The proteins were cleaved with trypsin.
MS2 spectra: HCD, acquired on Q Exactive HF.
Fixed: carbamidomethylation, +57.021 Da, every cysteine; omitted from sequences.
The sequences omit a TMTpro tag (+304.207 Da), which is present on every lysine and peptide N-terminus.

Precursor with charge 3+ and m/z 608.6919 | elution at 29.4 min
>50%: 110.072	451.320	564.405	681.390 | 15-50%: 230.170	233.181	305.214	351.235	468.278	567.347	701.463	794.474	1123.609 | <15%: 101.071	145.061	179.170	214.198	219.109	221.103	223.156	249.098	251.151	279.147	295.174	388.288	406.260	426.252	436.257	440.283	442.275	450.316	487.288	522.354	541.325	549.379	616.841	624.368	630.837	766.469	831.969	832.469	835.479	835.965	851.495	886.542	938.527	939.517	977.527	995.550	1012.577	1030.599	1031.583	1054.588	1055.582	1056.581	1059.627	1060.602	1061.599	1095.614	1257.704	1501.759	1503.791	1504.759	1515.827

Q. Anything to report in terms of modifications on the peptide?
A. No modification to report.

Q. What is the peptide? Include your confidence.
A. YVGGIGSGQHLK
P(correct): 99%

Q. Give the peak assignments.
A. y1 +K = 451.320 | y2 +L = 564.405 | y3 +H = 701.463 | y3 2+ = 351.235 | y5 +GQ = 886.542 | y6 2+ +S = 487.288 | y7 +G = 1030.599 | b1 +Y = 468.278 | b2 +V = 567.347 | b3 +G = 624.368 | b4 +G = 681.390 | b5 +I = 794.474 | b6 +G = 851.495 | b7 +S = 938.527 | b8 +G = 995.550 | b9 +Q = 1123.609 | b10 2+ +H = 630.837 | a1 = 440.283 | a9 = 1095.614 | int. GS = 145.061 | int. HL-CO = 223.156 | int. HL = 251.151 | Imm-Q = 101.071 | Imm-H = 110.072 | tag ion = 305.214